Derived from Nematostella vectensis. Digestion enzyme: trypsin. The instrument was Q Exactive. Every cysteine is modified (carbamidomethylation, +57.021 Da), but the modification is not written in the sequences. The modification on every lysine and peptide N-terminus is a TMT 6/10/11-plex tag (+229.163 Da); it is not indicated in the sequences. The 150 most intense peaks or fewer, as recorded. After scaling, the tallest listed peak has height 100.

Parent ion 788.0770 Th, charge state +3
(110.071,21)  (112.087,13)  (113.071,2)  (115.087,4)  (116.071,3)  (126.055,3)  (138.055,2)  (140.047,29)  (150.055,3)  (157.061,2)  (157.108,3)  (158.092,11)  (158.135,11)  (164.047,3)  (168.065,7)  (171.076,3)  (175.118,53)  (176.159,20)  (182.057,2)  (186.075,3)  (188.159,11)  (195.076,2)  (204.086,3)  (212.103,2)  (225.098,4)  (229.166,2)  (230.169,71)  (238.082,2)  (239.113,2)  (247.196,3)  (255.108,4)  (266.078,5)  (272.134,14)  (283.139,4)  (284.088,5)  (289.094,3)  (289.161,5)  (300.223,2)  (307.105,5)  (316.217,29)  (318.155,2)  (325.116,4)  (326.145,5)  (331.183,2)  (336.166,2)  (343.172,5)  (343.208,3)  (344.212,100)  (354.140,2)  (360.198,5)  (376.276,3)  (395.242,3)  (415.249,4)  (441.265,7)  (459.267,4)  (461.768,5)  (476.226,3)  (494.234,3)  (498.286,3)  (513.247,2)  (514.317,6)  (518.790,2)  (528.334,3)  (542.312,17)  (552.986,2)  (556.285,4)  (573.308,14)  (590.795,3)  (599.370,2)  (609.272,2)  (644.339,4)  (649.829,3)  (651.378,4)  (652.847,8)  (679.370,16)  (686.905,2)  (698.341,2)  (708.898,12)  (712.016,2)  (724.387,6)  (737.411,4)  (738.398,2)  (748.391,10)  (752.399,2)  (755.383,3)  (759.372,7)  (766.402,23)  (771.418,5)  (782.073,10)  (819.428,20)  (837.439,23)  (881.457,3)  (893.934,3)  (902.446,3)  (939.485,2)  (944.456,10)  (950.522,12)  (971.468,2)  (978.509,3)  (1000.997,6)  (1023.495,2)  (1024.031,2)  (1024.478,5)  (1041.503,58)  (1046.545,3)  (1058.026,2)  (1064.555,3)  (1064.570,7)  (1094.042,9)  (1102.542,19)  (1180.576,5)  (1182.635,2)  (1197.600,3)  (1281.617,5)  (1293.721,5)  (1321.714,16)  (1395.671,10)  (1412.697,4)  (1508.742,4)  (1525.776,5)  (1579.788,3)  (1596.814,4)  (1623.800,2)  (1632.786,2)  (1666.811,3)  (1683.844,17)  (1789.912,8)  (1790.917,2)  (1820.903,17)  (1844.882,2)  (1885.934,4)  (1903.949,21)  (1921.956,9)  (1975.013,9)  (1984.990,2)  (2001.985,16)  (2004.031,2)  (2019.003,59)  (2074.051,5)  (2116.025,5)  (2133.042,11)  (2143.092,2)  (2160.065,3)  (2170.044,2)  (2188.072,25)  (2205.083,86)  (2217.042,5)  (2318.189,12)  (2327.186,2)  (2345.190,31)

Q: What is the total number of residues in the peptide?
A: 20 residues long.

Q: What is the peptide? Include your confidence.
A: NPTHSAINTRPGQGENVANR
Confidence in the match: 0.99
Other candidates: -

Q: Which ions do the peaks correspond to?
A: 110.071 -> H immonium, 112.087 -> R-NH3 immonium, 157.108 -> y1-H2O, 158.092 -> y1-NH3, 175.118 -> y1, 225.098 -> int HS, 230.169 -> whole tag, 239.113 -> int TH, 272.134 -> y2-NH3, 283.139 -> int PGQ, 289.161 -> y2, 316.217 -> a1, 318.155 -> int PTH-H2O, 326.145 -> int THS, 331.183 -> b4-H2O++, 336.166 -> int PTH, 343.172 -> y3-NH3, 344.212 -> b1, 360.198 -> y3, 441.265 -> b2, 459.267 -> y4, 494.234 -> int PTHSA, 514.317 -> a3, 542.312 -> b3, 556.285 -> y5-NH3, 573.308 -> y5, 590.795 -> y11-NH3++, 649.829 -> y12++, 651.378 -> a4, 652.847 -> b10-NH3++, 679.370 -> b4, 698.341 -> y13-NH3++, 738.398 -> b12++, 748.391 -> b5-H2O, 759.372 -> y7, 766.402 -> b5, 782.073 -> precursor-H2O+++, 819.428 -> b6-H2O, 837.439 -> b6, 902.446 -> y17-NH3++, 944.456 -> y9, 950.522 -> b7, 1000.997 -> y19-H2O++, 1023.495 -> y10-H2O, 1024.478 -> y10-NH3, 1041.503 -> y10, 1046.545 -> b8-H2O, 1064.570 -> b8, 1180.576 -> y11-NH3, 1197.600 -> y11, 1281.617 -> y12-NH3, 1293.721 -> a10, 1321.714 -> b10, 1395.671 -> y13-NH3, 1412.697 -> y13, 1508.742 -> y14-NH3, 1525.776 -> y14, 1579.788 -> y15-NH3, 1596.814 -> y15, 1666.811 -> y16-NH3, 1683.844 -> y16, 1789.912 -> b15, 1790.917 -> b15 13C, 1820.903 -> y17, 1885.934 -> b16-H2O, 1903.949 -> b16, 1921.956 -> y18, 2001.985 -> y19-NH3, 2019.003 -> y19, 2074.051 -> b18

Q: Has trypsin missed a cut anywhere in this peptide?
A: None were missed.

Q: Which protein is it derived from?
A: SCP domain-containing protein (NEMVEDRAFT_v1g97271, A7RXY0), residues 38 to 57.